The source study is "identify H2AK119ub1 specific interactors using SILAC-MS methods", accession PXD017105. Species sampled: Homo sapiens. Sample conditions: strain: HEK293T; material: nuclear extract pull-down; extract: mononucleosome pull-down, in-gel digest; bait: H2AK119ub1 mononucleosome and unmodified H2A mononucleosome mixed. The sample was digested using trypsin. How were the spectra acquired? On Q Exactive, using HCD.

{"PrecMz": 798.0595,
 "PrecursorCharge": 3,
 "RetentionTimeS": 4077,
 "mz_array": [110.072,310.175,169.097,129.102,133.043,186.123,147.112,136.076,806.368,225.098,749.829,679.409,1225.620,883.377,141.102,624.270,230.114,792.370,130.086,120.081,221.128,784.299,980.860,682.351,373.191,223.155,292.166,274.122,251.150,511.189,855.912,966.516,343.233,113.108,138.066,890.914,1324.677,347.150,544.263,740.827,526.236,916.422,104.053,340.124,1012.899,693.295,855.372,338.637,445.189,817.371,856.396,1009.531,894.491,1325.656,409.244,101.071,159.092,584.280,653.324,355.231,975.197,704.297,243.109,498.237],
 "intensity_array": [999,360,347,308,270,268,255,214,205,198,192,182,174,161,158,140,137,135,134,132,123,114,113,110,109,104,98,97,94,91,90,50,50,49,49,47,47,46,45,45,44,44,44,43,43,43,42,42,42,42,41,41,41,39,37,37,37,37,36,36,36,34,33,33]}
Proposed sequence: HSDGNLC[+57.0215]VK[+57.0215]VTDDLVC[+57.0215]LVYK, 90%
Error: +0.2 ppm; Explained intensity: 65%; Cleavages seen: 15 of 19; Source protein: Signal recognition particle 9 kDa protein (SRP9, P49458); Taxon: Homo sapiens; Observed mass: 2391.157 Da
Labelled peaks: 110.07 imm. H, 310.18 y(2), 129.10 y(1)-H2O, 133.04 imm. C(cam), 147.11 y(1), 136.08 imm. Y, 806.37 b(14)(2+), 225.10 b(2), 749.83 b(13)(2+), 1225.62 y(10), 883.38 b(8), 624.27 b(6), 792.37 precursor-NH3(3+), 130.09 y(1)-NH3, 784.30 b(7), 682.35 y(5), 373.19 int LC[+57.0215]V, 292.17 y(2)-H2O, 274.12 int LC[+57.0215], 511.19 b(5), 855.91 b(15)(2+), 1324.68 y(11), 740.83 b(13)-H2O(2+), 526.24 b(9)-NH3(2+), 340.12 b(3), 855.37 a(8), 445.19 int TDDL, 1009.53 y(8), 409.24 y(3), 584.28 b(10)(2+)